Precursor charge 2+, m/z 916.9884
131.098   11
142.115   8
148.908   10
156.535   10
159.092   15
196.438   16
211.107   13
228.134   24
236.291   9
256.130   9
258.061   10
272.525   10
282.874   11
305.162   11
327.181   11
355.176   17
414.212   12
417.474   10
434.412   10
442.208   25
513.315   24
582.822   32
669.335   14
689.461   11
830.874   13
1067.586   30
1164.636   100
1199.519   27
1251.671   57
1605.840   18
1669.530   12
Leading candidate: VQPAWSPPAGTEVPQLR, probability 90%
PTMs: none; Elemental formula: C83H129N23O24; Calculated mass: 1831.9581 Da; Precursor mass error: +2.3 ppm; Matched intensity: 62%; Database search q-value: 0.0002; Protein's organism: Sparus aurata; Measured neutral mass: 1831.962 Da
Peak identities: y11 = 1164.636; y12 = 1251.671; y11^2 = 582.822; y10 = 1067.586; int(PAWS) = 442.208; y4 = 513.315; b2 = 228.134; y15 = 1605.840; int(PAW) = 355.176; Imm-W = 159.092; b6 = 669.335; b2-NH3 = 211.107

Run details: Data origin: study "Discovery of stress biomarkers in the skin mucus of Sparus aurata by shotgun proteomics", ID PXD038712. The biological source of the sample is Sparus aurata. Enzymatic digestion was performed using trypsin. Spectrometer: Q Exactive.